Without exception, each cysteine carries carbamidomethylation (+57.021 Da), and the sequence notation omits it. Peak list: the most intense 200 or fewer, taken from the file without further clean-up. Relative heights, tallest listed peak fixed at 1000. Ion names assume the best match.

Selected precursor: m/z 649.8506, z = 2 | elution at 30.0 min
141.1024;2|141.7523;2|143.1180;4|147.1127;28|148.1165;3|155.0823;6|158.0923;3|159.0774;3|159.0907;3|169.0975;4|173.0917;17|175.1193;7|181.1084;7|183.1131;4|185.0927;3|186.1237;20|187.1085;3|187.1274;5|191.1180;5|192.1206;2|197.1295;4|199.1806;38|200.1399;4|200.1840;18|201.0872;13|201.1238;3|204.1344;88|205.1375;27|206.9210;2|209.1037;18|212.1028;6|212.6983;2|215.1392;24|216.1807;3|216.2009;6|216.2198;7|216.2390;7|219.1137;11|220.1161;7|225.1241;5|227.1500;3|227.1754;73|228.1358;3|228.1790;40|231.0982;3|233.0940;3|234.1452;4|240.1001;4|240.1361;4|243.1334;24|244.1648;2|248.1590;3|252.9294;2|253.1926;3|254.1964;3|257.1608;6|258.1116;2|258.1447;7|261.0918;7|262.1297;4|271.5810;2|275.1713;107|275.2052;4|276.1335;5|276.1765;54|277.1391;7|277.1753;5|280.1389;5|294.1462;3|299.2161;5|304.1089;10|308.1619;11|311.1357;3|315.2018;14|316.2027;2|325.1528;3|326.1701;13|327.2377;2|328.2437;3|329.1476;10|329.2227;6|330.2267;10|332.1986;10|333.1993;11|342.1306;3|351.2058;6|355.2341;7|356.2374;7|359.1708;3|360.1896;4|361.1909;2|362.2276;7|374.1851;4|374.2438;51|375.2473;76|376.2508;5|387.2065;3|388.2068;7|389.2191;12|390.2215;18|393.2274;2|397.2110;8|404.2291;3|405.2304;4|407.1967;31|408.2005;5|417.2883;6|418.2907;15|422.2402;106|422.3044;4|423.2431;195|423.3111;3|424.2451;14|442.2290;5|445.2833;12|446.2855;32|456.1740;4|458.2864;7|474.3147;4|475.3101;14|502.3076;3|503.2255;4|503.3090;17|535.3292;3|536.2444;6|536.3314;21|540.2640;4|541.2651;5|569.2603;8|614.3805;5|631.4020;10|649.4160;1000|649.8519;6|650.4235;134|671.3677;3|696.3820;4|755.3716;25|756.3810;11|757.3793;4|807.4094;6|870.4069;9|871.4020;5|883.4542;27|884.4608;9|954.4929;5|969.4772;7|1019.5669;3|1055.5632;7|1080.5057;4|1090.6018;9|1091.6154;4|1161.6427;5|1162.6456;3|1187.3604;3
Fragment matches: 147.11 is y1; 148.12 is y1 isotope; 181.11 is a2; 209.10 is b2; 248.16 is y2; 262.13 is b3-H2O; 280.14 is b3; 393.23 is b4; 649.85 is parent++; 807.41 is y7; 1019.57 is y9; 1090.60 is y10; 1161.64 is y11; 1162.65 is y11 isotope
Putative peptide: HAALVSELETTK
ID confidence: 90%
PTMs: none | Matched intensity: 3% | Bond coverage: 7 of 11 | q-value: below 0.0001 | Protein match: Microtubule-associated protein (MAP2, F1MEW3) | Residues: 359-370 | Organism: Bos taurus | Stretches of unproven order: S6-T10

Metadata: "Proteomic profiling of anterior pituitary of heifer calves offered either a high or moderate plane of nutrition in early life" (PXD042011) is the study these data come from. Taxonomy: Bos taurus. Recorded for this sample: material: anterior pituitary; time: 21 weeks of age. The peptides result from digestion with trypsin. Instrument: Q Exactive HF, HCD.